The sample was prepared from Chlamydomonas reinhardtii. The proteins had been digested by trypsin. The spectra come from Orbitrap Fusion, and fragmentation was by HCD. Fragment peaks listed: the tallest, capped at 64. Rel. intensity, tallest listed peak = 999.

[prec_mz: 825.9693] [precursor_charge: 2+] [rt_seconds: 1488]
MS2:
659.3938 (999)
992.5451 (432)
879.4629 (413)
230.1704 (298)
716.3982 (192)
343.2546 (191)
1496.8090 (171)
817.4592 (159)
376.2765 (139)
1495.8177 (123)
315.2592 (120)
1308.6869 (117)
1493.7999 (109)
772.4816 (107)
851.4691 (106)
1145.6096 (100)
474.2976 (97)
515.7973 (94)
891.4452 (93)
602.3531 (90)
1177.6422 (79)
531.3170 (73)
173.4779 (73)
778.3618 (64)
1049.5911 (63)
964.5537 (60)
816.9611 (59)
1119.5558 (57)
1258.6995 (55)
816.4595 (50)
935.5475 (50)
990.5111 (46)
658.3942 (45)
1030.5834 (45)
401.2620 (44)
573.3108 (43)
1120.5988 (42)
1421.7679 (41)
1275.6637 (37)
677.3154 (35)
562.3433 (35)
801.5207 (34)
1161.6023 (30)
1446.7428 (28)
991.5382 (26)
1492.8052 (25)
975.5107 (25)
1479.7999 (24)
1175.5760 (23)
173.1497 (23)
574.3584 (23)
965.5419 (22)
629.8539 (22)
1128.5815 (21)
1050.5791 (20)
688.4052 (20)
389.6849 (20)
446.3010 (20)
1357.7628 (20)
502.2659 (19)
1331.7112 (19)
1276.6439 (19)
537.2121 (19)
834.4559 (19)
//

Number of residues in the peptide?
It contains 11 residues.

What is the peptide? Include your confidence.
(tmt)-IMGANYIPGEK(tmt)
Assignment confidence: secure

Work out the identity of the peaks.
376.2765: y1
562.3433: y3
659.3938: y4
772.4816: y5
935.5475: y6
1049.5911: y7
1177.6422: y9
1308.6869: y10
343.2546: b1
474.2976: b2
531.3170: b3
602.3531: b4
716.3982: b5
879.4629: b6
992.5451: b7
1275.6637: b10
975.5107: b7-NH3
315.2592: a1
446.3010: a2
574.3584: a4
688.4052: a5
851.4691: a6
964.5537: a7
816.9611: prec-H2O++
817.4592: prec-NH3++
230.1704: whole tag

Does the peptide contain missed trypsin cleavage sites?
Missed sites: 0.

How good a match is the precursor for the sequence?
From the calculated m/z, 825.9681, an error of +1.4 ppm follows.